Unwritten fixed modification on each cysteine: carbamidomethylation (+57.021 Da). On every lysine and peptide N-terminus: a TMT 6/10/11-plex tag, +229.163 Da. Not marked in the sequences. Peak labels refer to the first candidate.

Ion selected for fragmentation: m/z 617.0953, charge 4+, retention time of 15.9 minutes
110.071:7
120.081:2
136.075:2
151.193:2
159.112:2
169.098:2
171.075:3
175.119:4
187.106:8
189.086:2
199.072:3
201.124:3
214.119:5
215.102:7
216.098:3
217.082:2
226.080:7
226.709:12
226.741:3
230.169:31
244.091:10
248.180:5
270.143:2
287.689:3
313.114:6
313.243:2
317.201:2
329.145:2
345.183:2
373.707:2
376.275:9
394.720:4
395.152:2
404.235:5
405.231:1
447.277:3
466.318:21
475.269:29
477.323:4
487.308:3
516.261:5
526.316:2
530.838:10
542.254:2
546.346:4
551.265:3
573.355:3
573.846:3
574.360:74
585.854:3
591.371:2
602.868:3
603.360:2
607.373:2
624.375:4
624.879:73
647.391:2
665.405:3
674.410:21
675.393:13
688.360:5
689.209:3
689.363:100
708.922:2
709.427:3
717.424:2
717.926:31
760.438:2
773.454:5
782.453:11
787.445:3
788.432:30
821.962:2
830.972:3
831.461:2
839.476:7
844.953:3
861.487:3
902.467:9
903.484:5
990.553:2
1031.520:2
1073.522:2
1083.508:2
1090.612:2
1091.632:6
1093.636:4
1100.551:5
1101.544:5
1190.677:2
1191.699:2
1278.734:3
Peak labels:
| m/z | ion |
|---|---|
| 376.275 | y1 +K |
| 477.323 | y2 +T |
| 287.689 | y3^2 +P |
| 466.318 | y4^2 +K |
| 530.838 | y5^2 +E |
| 624.879 | y7^2 +TS |
| 674.410 | y8^2 +V |
| 717.926 | y9^2 +S |
| 782.453 | y10^2 +E |
| 839.476 | y11^2 +N |
| 317.201 | b1 +S |
| 404.235 | b2 +S |
| 475.269 | b3 +A |
| 689.363 | b5 +VD |
| 788.432 | b6 +V |
| 902.467 | b7 +N |
| 1031.520 | b8 +E |
| 665.405 | y8-H2O^2 |
| 708.922 | y9-H2O^2 |
| 709.427 | y9-NH3^2 |
| 773.454 | y10-H2O^2 |
| 830.972 | y11-NH3^2 |
| 1100.551 | b9-H2O |
| 1101.544 | b9-NH3 |
| 447.277 | a3 |
| 760.438 | a6 |
| 159.112 | int SV-CO |
| 169.098 | int SV-H2O |
| 171.075 | int TS-H2O |
| 187.106 | int SV |
| 189.086 | int TS |
| 199.072 | int ES-H2O |
| 201.124 | int VT |
| 214.119 | int VN |
| 215.102 | int VD |
| 216.098 | int NE-CO |
| 217.082 | int ES |
| 226.080 | int NE-H2O |
| 244.091 | int NE |
| 329.145 | int DVN |
| 487.308 | int EK |
| 675.393 | int TSEK |
| 230.169 | whole tag |
| 405.231 | b2 isotope |
| 831.461 | y11-NH3^2 isotope |
| 903.484 | b7 isotope |
First choice: SSAVDVNESVTSEKPTK
Match probability: 99%
Other candidates: none
Monoisotopic mass: 2464.3629 Da
Precursor mass error: -4.4 ppm
Intensity explained: 70%
Bond coverage: 14 of 16
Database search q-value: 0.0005
Neutral mass: 2464.352 Da
Termini: one end was not made by the enzyme

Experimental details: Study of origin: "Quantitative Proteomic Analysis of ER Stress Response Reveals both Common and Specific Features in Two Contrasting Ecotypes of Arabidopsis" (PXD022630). The sample derives from Arabidopsis thaliana. Sample details: material: whole seedlings. Digest: trypsin. Tandem mass spectra were obtained on Q Exactive by means of HCD fragmentation.